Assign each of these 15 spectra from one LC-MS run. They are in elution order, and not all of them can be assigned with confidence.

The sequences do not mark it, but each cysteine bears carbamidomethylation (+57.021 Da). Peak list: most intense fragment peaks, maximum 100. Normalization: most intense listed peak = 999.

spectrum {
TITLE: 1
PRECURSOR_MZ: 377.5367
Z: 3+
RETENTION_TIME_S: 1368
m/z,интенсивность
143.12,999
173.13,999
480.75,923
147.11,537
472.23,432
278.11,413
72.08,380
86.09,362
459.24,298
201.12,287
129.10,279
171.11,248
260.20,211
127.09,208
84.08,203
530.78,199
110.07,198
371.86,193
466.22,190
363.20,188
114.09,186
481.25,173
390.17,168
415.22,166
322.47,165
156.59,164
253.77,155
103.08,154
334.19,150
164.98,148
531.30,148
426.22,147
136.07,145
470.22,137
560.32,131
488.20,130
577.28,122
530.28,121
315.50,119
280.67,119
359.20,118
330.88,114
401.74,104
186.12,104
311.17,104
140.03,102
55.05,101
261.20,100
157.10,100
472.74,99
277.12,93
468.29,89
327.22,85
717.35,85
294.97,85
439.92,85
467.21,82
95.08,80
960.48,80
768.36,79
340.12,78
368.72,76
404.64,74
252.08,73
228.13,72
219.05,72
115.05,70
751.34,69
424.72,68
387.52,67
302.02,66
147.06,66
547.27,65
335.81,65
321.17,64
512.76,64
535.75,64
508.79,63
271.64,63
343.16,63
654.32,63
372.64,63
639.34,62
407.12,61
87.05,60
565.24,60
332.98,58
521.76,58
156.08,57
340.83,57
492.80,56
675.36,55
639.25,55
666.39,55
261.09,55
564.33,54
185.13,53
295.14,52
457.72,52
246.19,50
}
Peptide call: AVDK[Carbamyl]NYHLK
Estimated confidence: 85%
Runners-up: nothing close
Molecular formula: C50H79N15O15
Calculated monoisotopic mass: 1129.5880 Da
Precursor neutral mass: 1129.588 Da
Assigned peaks: a2 (143.12), y7++ (480.75), y1 (147.11), y7-NH3++ (472.23), immonium V (72.08), immonium L/I (86.09), b2 (171.11), y2 (260.20), immonium K-NH3 (84.08), immonium H (110.07), parent-NH3+++ (371.86), immonium Y (136.07), y4 (560.32), y8++ (530.28), y7 (960.48), y8-NH3++ (521.76)

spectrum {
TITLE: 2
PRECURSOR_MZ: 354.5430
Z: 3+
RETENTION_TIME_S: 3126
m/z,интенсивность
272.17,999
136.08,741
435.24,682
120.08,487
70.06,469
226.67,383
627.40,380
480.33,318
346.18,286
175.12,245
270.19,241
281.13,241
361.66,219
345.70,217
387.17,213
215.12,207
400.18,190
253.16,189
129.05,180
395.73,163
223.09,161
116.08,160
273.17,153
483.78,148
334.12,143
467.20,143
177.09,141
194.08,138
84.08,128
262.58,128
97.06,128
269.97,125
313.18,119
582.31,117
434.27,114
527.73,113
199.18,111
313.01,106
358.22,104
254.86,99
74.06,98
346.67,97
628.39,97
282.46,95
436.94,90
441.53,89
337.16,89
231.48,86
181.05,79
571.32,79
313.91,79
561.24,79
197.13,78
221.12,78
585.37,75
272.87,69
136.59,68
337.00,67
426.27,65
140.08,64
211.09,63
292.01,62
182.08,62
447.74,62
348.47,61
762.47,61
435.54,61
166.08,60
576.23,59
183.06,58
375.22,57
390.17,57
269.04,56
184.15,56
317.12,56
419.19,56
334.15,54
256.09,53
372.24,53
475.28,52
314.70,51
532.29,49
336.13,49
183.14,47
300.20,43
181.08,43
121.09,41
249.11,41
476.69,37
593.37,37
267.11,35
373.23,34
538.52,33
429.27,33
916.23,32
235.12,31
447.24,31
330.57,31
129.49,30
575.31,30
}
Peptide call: LRPLFYPR
Estimated confidence: 75%
Runners-up: nothing close
Precursor neutral mass: 1060.607 Da
Assigned peaks: y2 (272.17), immonium Y (136.08), y3 (435.24), immonium F (120.08), immonium P (70.06), b5 (627.40), b4 (480.33), y1 (175.12), b2 (270.19), b6++ (395.73), y4 (582.31), int(PLF) (358.22), y2++ (136.59)

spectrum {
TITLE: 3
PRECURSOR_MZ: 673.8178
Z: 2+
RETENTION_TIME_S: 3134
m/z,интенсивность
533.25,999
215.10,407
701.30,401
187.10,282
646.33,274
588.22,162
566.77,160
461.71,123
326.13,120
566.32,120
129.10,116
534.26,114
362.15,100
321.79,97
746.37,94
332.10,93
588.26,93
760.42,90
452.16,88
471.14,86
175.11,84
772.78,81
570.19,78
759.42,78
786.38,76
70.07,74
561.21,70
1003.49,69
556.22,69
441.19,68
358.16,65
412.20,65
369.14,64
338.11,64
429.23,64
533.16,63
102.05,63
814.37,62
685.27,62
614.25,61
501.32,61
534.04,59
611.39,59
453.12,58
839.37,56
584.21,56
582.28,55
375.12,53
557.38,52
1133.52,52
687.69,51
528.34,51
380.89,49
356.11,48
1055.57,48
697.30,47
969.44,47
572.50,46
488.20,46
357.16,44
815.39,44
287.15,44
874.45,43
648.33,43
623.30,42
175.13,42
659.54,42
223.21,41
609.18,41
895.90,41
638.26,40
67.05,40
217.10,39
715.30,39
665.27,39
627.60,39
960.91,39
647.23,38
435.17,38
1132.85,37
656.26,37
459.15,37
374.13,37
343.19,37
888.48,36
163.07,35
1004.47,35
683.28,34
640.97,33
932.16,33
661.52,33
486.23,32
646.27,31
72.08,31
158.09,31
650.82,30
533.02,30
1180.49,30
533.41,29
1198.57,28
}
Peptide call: DVEEDIIPTCR
Estimated confidence: 55%
Runners-up: DVED[Methyl]DIIPTCR (20%); DVEDEIIPTCR (10%)
Precursor neutral mass: 1345.621 Da
Assigned peaks (top candidate): y4 (533.25), b2 (215.10), b6 (701.30), y5 (646.33), b5 (588.22), y9++ (566.77), b3-H2O (326.13), y6 (759.42), immonium P (70.07), y8 (1003.49), b7 (814.37), y7 (874.45), b6-H2O (683.28), immonium V (72.08)

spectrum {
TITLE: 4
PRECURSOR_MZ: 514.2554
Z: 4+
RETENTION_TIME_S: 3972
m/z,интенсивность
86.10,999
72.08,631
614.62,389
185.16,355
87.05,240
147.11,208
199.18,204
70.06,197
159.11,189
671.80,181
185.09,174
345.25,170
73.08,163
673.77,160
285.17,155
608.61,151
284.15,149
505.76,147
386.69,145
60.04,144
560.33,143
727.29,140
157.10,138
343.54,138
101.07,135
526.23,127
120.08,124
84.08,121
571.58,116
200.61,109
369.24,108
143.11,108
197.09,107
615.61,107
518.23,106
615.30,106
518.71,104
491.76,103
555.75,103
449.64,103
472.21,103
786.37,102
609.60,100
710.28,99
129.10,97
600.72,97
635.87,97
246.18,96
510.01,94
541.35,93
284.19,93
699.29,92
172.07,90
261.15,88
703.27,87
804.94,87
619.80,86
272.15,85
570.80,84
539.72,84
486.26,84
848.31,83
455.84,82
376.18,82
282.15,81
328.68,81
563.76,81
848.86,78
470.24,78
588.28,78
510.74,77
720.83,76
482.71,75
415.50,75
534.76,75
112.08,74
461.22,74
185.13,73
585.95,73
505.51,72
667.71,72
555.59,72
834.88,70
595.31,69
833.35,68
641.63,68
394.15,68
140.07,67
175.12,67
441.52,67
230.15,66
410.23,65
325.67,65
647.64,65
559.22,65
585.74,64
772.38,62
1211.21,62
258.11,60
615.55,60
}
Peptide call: LVSPSEVSVDTIDGGNTVVK with a calcium ion in place of two protons (+37.947 Da); the site is not settled
Estimated confidence: 40%
Runners-up: nothing close
Precursor neutral mass: 2052.992 Da
Assigned peaks: immonium L/I (86.10), immonium V (72.08), a2 (185.16), immonium N (87.05), y1 (147.11), immonium P (70.06), y13++ (671.80), y3 (345.25), y8-NH3++ (386.69), immonium S (60.04), y5 (560.33), immonium K-NH3 (84.08), y2 (246.18), y5-NH3++ (272.15), y7-H2O++ (328.68), b6-H2O (595.31), y8-NH3 (772.38)

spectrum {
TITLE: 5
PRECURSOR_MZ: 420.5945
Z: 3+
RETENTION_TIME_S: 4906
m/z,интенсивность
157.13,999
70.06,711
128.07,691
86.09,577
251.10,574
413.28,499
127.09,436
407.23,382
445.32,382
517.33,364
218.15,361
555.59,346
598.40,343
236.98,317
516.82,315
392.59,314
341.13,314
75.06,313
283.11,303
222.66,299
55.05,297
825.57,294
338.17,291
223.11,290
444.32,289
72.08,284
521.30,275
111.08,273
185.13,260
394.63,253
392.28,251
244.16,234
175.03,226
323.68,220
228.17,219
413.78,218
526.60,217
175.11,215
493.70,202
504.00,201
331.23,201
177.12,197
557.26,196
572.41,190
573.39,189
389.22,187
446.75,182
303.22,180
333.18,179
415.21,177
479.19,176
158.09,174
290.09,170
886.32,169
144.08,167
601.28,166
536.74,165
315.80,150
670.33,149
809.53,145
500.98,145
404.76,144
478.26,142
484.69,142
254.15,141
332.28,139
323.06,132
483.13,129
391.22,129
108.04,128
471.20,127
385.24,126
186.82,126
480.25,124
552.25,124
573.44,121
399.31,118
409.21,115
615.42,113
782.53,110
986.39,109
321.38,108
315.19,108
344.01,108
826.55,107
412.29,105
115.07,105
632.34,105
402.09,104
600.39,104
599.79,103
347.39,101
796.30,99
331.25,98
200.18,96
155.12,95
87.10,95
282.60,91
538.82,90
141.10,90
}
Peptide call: ALSYPLK[Carbamyl]LIAK
Estimated confidence: 85%
Runners-up: nothing close
Molecular formula: C60H102N14O15
Calculated monoisotopic mass: 1258.7649 Da
Precursor neutral mass: 1258.762 Da
Assigned peaks: a2 (157.13), immonium P (70.06), immonium L/I (86.09), y7++ (413.28), y2 (218.15), y5-NH3 (598.40), y4++ (222.66), y7 (825.57), y4 (444.32), b2 (185.13), a3 (244.16), y3 (331.23), b3-H2O (254.15), y5 (615.42)

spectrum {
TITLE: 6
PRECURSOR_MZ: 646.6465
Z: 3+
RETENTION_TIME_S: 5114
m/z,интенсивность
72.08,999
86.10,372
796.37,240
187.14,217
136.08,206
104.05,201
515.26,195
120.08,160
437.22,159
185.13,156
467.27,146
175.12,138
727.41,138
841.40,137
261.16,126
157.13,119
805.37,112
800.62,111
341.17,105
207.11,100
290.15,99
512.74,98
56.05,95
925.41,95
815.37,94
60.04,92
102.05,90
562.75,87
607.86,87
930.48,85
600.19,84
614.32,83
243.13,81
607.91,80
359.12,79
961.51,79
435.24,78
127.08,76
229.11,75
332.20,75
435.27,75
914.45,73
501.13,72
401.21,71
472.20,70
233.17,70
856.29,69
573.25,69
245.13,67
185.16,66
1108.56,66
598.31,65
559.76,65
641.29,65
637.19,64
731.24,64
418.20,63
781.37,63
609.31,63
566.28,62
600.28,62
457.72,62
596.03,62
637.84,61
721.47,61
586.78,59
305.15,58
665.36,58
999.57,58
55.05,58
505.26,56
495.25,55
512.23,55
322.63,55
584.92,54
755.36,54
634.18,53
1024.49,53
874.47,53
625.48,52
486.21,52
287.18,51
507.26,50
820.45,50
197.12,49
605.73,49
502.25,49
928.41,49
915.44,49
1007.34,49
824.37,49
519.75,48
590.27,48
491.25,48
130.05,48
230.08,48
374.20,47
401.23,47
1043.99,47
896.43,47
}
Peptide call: TLDNELEVVEGMK[Carbamyl]FDR
Estimated confidence: 90%
Runners-up: nothing close
Molecular formula: C82H132N22O30S
Calculated monoisotopic mass: 1936.9200 Da
Precursor neutral mass: 1936.918 Da
Assigned peaks: immonium V (72.08), immonium L/I (86.10), y6 (796.37), a2 (187.14), immonium M (104.05), immonium F (120.08), y3 (437.22), y1 (175.12), y2 (290.15), y8++ (512.74), y7 (925.41), b7 (815.37), immonium E (102.05), int(DNE) (359.12), b8 (914.45), int(LDNE) (472.20), b5 (573.25), y8 (1024.49), b8-H2O (896.43)

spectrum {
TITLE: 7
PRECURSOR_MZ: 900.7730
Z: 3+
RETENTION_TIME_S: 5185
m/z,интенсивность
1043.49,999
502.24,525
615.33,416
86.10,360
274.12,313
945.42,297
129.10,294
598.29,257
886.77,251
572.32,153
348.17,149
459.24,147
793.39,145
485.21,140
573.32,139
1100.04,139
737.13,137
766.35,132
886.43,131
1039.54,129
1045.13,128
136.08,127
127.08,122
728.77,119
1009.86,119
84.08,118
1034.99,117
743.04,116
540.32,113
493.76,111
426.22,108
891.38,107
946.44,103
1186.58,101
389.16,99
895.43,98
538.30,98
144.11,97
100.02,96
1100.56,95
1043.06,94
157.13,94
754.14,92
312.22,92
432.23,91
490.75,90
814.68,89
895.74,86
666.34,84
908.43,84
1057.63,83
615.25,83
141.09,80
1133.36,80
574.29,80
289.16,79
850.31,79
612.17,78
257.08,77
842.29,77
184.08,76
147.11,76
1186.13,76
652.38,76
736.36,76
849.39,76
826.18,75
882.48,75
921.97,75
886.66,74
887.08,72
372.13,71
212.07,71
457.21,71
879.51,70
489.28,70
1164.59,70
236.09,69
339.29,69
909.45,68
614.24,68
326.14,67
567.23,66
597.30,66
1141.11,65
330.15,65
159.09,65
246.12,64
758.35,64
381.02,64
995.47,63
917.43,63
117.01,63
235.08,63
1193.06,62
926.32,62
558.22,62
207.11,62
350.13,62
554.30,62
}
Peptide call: LCGK[Carbamyl]IPVGGNLQSFDYTAYFHNR
Estimated confidence: 35%
Runners-up: nothing close
Precursor neutral mass: 2699.297 Da
Assigned peaks: y18++ (1043.49), b4 (502.24), b5 (615.33), immonium L/I (86.10), b2 (274.12), y16++ (945.42), b4-NH3 (485.21), y19++ (1100.04), b10 (1039.54), immonium Y (136.08), y18-NH3++ (1034.99), y3 (426.22), int(CGK[Carbamyl]) (389.16), int(PVGGNL) (538.30), y7 (908.43), y2 (289.16), y5 (736.36), a2 (246.12), int(SFD) (350.13)

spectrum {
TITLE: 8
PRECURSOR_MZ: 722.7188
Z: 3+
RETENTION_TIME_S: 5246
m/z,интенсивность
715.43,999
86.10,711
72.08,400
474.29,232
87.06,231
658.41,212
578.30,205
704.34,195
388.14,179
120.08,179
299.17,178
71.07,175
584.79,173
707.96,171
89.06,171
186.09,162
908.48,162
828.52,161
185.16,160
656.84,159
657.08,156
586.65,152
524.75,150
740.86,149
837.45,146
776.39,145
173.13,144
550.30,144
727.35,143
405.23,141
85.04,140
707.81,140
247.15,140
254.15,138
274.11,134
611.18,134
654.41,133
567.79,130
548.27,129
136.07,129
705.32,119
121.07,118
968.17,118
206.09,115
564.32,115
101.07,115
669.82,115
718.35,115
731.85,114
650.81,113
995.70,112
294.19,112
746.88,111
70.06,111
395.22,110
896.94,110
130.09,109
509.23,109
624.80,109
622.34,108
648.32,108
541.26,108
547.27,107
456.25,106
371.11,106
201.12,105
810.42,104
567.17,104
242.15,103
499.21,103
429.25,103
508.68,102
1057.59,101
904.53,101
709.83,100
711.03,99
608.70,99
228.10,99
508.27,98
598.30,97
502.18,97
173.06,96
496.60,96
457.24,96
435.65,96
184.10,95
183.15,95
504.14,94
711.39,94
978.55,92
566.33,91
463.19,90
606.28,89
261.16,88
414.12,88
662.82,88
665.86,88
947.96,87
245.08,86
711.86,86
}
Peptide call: GKE[Methyl]YVFVANSDNLGAIVDLK
Estimated confidence: 25%
Runners-up: GK[Methyl]EYVFVANSDNLGAIVDLK (15%)
Precursor neutral mass: 2165.135 Da
Assigned peaks (top candidate): y7 (715.43), immonium L/I (86.10), immonium V (72.08), y4 (474.29), immonium N (87.06), y6 (658.41), immonium F (120.08), b8 (908.48), y8 (828.52), y13-NH3++ (656.84), b7 (837.45), b12++ (669.82), y5++ (294.19), y1-NH3 (130.09), int(LGA) (242.15), y10 (1057.59)

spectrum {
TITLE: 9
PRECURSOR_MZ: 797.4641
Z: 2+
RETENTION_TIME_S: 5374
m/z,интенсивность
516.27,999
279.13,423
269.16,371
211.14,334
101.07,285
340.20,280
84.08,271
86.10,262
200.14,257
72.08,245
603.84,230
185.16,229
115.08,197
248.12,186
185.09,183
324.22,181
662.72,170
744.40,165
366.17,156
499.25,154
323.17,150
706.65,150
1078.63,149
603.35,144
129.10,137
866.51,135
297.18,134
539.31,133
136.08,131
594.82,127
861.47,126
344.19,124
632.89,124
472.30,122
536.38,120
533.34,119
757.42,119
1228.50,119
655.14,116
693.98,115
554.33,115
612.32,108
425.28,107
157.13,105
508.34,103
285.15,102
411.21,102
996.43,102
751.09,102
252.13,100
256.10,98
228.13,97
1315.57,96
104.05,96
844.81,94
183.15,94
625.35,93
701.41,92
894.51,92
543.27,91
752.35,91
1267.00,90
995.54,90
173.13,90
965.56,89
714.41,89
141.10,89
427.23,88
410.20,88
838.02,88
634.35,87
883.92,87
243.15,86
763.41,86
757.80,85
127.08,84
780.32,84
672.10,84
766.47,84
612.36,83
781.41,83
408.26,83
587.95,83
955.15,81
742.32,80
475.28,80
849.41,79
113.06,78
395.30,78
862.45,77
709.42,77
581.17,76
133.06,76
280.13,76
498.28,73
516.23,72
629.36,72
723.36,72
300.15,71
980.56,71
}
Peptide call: LVPLLTEAGALPK[Carbamyl]ASA
Estimated confidence: 40%
Runners-up: nothing close
Precursor neutral mass: 1592.914 Da
Assigned peaks: y5 (516.27), int(PK[Carbamyl]A) (340.20), immonium L/I (86.10), immonium V (72.08), a2 (185.16), y3 (248.12), y5-NH3 (499.25), b5 (536.38), y8 (757.42), int(PLLTEA) (625.35), b10 (965.56), int(PK[Carbamyl]AS) (427.23), y13-NH3++ (634.35), b7 (766.47), b14++ (709.42), y6 (629.36)

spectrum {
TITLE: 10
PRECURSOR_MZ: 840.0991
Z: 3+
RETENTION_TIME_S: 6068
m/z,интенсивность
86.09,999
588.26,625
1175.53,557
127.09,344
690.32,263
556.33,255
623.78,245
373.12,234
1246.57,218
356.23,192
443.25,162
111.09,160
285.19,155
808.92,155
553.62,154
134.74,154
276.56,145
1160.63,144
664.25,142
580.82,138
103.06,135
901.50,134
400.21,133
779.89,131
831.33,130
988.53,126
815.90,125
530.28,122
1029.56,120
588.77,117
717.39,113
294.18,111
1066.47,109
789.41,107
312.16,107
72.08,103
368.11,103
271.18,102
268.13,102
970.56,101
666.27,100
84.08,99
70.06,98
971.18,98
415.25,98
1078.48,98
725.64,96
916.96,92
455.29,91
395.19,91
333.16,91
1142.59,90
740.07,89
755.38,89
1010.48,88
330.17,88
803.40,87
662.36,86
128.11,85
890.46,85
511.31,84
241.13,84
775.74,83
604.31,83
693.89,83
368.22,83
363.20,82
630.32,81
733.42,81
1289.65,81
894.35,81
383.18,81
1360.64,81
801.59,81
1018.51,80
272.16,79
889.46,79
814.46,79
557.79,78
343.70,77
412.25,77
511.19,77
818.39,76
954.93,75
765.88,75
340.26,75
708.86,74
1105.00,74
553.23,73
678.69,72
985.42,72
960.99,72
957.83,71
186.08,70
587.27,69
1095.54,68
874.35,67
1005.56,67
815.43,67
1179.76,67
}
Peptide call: LSELLGFEVK[Carbamyl]IAPDCIGEEVEK
Estimated confidence: 40%
Runners-up: nothing close
Precursor neutral mass: 2517.275 Da
Assigned peaks: immonium L/I (86.09), y10++ (588.26), y10 (1175.53), y6 (690.32), b5 (556.33), y11++ (623.78), int(PDC) (373.12), y11 (1246.57), int(K[Carbamyl]IA) (356.23), b4 (443.25), b9 (988.53), b3-H2O (312.16), immonium K-NH3 (84.08), immonium P (70.06), y9 (1078.48), int(VK[Carbamyl]IA) (455.29), b3 (330.17), y7 (803.40), b8 (889.46), y13++ (765.88), y14++ (815.43)

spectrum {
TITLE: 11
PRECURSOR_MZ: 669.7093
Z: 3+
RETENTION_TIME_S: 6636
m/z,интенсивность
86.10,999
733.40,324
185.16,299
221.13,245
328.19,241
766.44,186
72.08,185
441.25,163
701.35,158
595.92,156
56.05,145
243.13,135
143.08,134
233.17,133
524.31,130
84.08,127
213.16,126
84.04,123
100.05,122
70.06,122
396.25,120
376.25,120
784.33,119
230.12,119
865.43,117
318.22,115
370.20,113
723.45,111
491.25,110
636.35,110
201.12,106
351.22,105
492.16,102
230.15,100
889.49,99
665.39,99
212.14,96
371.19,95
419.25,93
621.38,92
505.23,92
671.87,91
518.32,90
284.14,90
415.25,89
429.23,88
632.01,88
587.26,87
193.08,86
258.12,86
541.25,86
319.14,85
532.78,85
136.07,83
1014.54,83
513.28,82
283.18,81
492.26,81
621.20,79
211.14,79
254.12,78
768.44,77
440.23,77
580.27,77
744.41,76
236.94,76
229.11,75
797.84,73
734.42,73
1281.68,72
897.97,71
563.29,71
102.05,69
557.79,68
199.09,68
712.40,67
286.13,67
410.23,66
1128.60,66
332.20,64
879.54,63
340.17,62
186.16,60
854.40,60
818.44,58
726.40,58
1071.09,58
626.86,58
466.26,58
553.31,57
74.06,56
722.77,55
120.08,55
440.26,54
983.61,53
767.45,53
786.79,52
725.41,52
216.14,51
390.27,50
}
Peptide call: VIDITPSPSAFLTFVTK[Carbamyl]K
Estimated confidence: 65%
Runners-up: VIDITPSPSAFLTFVTKK[Carbamyl] (25%)
Precursor neutral mass: 2006.106 Da
Assigned peaks (top candidate): immonium L/I (86.10), y13++ (733.40), a2 (185.16), b3 (328.19), y6 (766.44), immonium V (72.08), b5-H2O (524.31), immonium K-NH3 (84.08), b2 (213.16), immonium P (70.06), y2 (318.22), y5 (665.39), y4 (518.32), b11 (1128.60), int(AFL) (332.20), y7 (879.54), b7 (726.40), immonium F (120.08)

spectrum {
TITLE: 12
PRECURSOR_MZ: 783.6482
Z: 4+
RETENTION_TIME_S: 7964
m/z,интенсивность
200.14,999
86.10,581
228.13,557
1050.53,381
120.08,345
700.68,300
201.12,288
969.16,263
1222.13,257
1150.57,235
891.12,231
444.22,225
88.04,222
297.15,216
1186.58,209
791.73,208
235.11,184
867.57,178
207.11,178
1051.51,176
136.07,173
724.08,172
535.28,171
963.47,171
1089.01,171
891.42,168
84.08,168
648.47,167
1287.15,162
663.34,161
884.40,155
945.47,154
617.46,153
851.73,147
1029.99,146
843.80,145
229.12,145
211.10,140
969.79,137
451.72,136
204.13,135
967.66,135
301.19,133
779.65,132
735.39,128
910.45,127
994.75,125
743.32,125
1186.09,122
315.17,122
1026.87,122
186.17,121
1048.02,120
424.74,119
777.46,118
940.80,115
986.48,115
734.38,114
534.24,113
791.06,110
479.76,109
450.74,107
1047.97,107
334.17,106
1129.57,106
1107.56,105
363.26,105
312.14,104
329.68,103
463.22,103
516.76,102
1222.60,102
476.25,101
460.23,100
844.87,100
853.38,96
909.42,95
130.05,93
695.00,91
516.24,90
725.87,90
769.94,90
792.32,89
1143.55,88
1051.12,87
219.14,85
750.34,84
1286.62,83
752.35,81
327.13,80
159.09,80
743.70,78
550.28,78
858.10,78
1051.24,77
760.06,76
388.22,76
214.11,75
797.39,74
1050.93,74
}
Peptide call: NLSFVEAASLPLALETAYGGLELAQFSPGK plus a potassium ion in place of a proton (+37.956 Da), site not determined
Estimated confidence: 40%
Runners-up: nothing close
Precursor neutral mass: 3130.564 Da
Assigned peaks: a2 (200.14), immonium L/I (86.10), b2 (228.13), y20++ (1050.53), y22++ (1150.57), b4-H2O (444.22), b3-H2O (297.15), y12-NH3 (1186.58), y5 (535.28), y6 (663.34), y18++ (945.47), b2-NH3 (211.10), y2 (204.13), y3 (301.19), y23++ (1186.09), b3 (315.17), y7 (734.38), y9-H2O++ (479.76), int(SFV) (334.17), b11 (1129.57), int(SFVE) (463.22), y16-NH3++ (844.87), y16++ (853.38), y4 (388.22)

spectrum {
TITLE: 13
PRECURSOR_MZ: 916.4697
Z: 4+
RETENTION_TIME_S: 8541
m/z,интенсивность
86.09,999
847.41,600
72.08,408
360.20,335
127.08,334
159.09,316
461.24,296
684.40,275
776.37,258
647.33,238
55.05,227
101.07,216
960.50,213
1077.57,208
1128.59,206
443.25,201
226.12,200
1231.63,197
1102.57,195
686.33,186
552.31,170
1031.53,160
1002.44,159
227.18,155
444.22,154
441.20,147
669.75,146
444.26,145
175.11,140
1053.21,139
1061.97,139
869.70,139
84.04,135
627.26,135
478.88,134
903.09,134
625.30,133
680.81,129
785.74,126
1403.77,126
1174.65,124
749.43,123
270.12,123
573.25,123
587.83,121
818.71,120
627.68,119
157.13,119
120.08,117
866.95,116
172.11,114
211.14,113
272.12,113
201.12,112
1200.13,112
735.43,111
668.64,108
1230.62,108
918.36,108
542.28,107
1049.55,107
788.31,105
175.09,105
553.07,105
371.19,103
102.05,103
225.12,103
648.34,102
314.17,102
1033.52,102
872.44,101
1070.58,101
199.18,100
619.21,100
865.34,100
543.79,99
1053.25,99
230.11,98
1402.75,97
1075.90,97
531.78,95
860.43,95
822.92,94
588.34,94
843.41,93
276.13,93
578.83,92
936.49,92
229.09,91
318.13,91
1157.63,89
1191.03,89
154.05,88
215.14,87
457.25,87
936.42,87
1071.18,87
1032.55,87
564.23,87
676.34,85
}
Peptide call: LLSELGATFK[Carbamyl]AVELDTESDGAEIQAALAEWTGQR
Estimated confidence: 35%
Runners-up: nothing close
Precursor neutral mass: 3661.850 Da
Assigned peaks: immonium L/I (86.09), y7 (847.41), y3 (360.20), immonium W (159.09), y4 (461.24), b7 (684.40), y6 (776.37), y5 (647.33), y8 (960.50), b4 (443.25), y10 (1102.57), b10++ (552.31), y9 (1031.53), b2 (227.18), y4-NH3 (444.22), immonium E-H2O (84.04), b11 (1174.65), b14-H2O++ (749.43), b11++ (587.83), y11 (1230.62), int(AEI) (314.17), a2 (199.18), b10-NH3++ (543.79), int(GAT) (230.11), b13 (1402.75), b11-H2O++ (578.83), int(TES) (318.13), b11-NH3 (1157.63)

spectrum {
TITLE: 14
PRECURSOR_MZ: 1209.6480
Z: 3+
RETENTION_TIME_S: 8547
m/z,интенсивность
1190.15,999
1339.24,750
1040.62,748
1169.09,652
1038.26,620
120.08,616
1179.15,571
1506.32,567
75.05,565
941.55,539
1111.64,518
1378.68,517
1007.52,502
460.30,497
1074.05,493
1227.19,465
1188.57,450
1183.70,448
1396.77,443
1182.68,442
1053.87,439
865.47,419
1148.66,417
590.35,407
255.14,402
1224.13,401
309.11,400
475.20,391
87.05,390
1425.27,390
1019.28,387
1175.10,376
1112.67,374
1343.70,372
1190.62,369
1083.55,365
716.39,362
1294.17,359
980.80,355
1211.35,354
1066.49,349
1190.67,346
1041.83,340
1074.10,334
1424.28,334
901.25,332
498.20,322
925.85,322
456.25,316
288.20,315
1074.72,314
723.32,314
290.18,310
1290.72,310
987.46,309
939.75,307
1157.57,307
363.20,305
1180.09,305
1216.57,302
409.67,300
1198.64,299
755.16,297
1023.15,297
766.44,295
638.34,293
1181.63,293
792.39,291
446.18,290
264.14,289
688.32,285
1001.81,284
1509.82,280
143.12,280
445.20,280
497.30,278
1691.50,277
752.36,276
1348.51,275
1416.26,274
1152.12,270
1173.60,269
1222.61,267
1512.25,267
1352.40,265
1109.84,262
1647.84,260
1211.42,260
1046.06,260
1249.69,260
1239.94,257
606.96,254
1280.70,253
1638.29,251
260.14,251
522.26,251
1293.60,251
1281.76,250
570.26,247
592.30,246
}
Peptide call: GILGFEYGIVQAPLGPDISGPELVAAVANAGGLGLLR and a sodium ion in place of a proton (+21.982 Da), position not fixed by the fragments
Estimated confidence: 40%
Runners-up: nothing close
Precursor neutral mass: 3625.922 Da
Assigned peaks: y25++ (1190.15), y28++ (1339.24), y11 (1040.62), immonium F (120.08), y10 (941.55), y12 (1111.64), y13 (1182.68), immonium N (87.05), y30++ (1424.28), y2 (288.20), y25-NH3++ (1181.63), a2 (143.12), y27-H2O++ (1280.70), y14 (1281.76)

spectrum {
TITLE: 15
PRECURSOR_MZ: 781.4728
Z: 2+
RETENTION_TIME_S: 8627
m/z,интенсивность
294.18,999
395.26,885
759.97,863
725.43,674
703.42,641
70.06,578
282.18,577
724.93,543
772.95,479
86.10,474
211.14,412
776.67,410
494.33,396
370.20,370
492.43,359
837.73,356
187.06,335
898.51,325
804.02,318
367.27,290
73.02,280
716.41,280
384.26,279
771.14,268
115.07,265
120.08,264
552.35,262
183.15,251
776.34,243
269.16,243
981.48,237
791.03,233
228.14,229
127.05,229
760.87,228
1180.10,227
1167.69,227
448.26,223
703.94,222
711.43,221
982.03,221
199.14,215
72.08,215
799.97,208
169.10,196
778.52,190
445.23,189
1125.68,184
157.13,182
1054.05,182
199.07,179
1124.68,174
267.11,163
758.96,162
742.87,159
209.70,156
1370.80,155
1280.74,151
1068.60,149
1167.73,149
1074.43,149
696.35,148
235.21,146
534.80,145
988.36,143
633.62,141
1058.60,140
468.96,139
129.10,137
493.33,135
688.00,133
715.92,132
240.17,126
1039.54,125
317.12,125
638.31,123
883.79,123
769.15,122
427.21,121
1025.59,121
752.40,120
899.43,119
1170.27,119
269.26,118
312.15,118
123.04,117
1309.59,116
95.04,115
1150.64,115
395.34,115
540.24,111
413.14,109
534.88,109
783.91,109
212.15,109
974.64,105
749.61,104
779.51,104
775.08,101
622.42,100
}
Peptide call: IPAIVK[Carbamyl]ILTEFFK
Estimated confidence: 65%
Runners-up: IPAIVKILTEFFK[Carbamyl] (5%)
Precursor neutral mass: 1560.931 Da
Assigned peaks (top candidate): y2 (294.18), b4 (395.26), y12++ iso1 (725.43), immonium P (70.06), b3 (282.18), y12++ (724.93), parent-NH3++ (772.95), immonium L/I (86.10), b2 (211.14), b5 (494.33), a4 (367.27), y12-NH3++ (716.41), int(IVK[Carbamyl]) (384.26), immonium F (120.08), b10-H2O++ (552.35), a2 (183.15), y9 (1167.69), immonium V (72.08), b7 (778.52), y10 (1280.74), y8 (1068.60), y8++ (534.80), y12-H2O++ (715.92), y9-NH3 (1150.64), b9-H2O (974.64)

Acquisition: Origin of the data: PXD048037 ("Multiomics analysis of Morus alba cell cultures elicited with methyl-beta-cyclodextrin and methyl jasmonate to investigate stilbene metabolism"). The sample is from Morus alba. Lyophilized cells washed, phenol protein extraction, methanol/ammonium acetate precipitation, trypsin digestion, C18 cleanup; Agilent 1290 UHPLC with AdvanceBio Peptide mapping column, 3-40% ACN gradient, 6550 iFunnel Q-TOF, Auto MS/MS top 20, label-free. Proteins were cut into peptides with trypsin. Measured on 6550 iFunnel Q-TOF LC/MS (CID).